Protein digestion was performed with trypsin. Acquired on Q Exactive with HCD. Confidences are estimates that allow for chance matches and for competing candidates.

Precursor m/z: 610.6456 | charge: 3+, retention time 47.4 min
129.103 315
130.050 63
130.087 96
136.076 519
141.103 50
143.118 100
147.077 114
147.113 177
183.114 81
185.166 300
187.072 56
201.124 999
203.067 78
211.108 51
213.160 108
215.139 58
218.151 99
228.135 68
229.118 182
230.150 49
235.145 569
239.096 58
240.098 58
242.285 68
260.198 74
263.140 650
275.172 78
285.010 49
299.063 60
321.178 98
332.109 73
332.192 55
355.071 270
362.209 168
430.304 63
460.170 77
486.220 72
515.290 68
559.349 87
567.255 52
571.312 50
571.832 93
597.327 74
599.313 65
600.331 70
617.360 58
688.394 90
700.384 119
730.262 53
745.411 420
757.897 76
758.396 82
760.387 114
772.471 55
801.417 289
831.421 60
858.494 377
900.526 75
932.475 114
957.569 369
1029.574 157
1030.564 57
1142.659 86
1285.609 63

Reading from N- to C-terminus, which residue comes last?
Lysine (K)

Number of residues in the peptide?
16 residues long.

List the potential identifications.
DLSDEQIEQLRGEVAK - near certain, 99%

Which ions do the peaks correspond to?
201.124: a2+; 129.103: y1-H2O+; 801.417: y14++; 229.118: b2+; 147.113: y1+; 1029.574: y9+; 700.384: y12++; 218.151: y2+; 130.087: y1-NH3+; 571.832: y10++; 1142.659: y10+; 758.396: y13++ iso1; 460.170: int. SDEQ; 757.897: y13++; 900.526: y8+; 332.109: int. SDE; 486.220: int. DEQI; 515.290: y9++; 772.471: y7+; 211.108: b2-H2O+
Apparently also in the isolation window: LVPGNSAGTVTAYYLSSK (3+, m/z 609.99): 213.160: b2+; 321.178: y3+; 597.327: y5+; 760.387: y6+; 932.475: y8+